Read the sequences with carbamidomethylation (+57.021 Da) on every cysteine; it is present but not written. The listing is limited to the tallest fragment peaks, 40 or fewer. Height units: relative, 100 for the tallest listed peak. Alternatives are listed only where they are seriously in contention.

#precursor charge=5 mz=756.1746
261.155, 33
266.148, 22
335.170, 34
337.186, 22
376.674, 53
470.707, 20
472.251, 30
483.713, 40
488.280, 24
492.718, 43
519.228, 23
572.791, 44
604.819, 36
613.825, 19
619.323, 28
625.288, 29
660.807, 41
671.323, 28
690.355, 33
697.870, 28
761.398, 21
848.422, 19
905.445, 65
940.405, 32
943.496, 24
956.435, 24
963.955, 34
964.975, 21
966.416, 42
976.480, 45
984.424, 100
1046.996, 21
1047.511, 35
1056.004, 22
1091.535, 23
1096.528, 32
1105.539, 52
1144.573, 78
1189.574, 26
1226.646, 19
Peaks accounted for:
261.155  y2
266.148  internal PPA
337.186  internal PPAA
376.674  b8^2
483.713  b10-H2O^2
488.280  y4
492.718  b10^2
572.791  y12^2
619.323  y5
625.288  b13^2
660.807  b14^2
690.355  y6
761.398  y7
848.422  y8
905.445  y9
956.435  a10
963.955  b20^2
966.416  b10-H2O
976.480  y10
984.424  b10
1046.996  b22-H2O^2
1047.511  y11
1056.004  b22^2
1096.528  b23-H2O^2
1105.539  b23^2
1144.573  y12
1189.574  b25^2
Sequence: DRSHAAGGMTPPAALTPSHAPSVPAPSAPAAGSAAMNINK
Match probability: 90%
PTMs: none | Formula: C160H258N50O52S2 | Matched intensity: 75% | Bonds covered: 18 of 39 | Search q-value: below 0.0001 | Source protein: Uncharacterized protein (NITMOv2_0954, A0A0K2G8V4) | Precursor neutral mass: 3775.837 Da | Order taken from the database: D1-G8, M9-T10, P11-A13, L15-A20, P21-S22, P24-A25, P26-A28, N37-I38, N39-K40

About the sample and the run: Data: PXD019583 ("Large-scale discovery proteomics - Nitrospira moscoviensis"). Organism of origin: Nitrospira moscoviensis. Experimental condition: run type: fraction series; strain: M-1; genome: NZ_CP011801.1; material: cells; medium: NOB mineral salts medium with nitrite; setting: membrane bioreactor, steady state; extract: soluble protein fraction, high pH reversed-phase fractionated; fraction: high pH fraction 6. Protease: trypsin. MS used: Q Exactive.